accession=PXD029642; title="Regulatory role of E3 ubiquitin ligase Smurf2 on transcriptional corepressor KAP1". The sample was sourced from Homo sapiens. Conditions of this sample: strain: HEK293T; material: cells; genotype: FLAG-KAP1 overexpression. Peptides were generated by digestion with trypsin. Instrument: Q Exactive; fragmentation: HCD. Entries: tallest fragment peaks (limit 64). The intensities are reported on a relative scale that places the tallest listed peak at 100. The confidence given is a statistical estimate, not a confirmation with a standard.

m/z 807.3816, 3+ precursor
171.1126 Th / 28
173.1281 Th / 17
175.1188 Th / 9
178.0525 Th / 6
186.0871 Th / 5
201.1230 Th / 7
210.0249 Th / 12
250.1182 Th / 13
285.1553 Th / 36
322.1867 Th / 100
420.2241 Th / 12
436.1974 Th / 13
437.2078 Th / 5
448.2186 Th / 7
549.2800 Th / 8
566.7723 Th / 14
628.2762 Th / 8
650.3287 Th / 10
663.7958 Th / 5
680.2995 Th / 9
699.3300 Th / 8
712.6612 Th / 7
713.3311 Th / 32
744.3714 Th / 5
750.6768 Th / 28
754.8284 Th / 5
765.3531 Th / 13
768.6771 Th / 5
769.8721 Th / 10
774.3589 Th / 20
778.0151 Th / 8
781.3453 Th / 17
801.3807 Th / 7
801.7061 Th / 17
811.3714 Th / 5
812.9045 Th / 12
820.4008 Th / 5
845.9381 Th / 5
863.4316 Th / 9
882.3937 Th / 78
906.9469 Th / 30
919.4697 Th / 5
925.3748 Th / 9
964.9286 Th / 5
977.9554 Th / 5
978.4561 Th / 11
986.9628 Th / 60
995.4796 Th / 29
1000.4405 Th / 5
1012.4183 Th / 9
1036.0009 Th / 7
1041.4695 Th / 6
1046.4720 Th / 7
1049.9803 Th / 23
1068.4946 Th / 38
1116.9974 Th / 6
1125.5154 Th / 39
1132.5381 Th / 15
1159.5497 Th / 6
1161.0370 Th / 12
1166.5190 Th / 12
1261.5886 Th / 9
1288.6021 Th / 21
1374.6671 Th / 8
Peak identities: 175.1188 y1, 322.1867 y2, 680.2995 y5, 781.3453 y6, 882.3937 y7, 995.4796 y8, 1132.5381 y9, 566.7723 y9 2+, 1261.5886 y10, 1374.6671 y11, 744.3714 y12 2+, 812.9045 y13 2+, 863.4316 y14 2+, 906.9469 y15 2+, 986.9628 y16 2+, 1068.4946 y17 2+, 712.6612 y17 3+, 1125.5154 y18 2+, 750.6768 y18 3+, 1161.0370 y19 2+, 774.3589 y19 3+, 171.1126 b2, 285.1553 b3, 448.2186 b4, 1046.4720 b9, 1159.5497 b10, 1288.6021 b11, 713.3311 b12 2+, 769.8721 b13 2+, 820.4008 b14 2+, 1049.9803 b18 2+, 978.4561 y8-NH3, 977.9554 y16-H2O 2+, 1116.9974 y18-NH3 2+, 1041.4695 b18-NH3 2+, 420.2241 a4, 801.3807 parent-H2O 3+, 801.7061 parent-NH3 3+, 186.0871 int. AN
Proposed sequence: VANYC(+57.02)STHLLEHITTNEDFR
Estimated confidence: very high, 99%
Other candidates: none found
Chemical formula: C104H158N30O35S
Error: +0.1 ppm
Explained intensity: 79%
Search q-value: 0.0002
Order taken from the database: N16-D18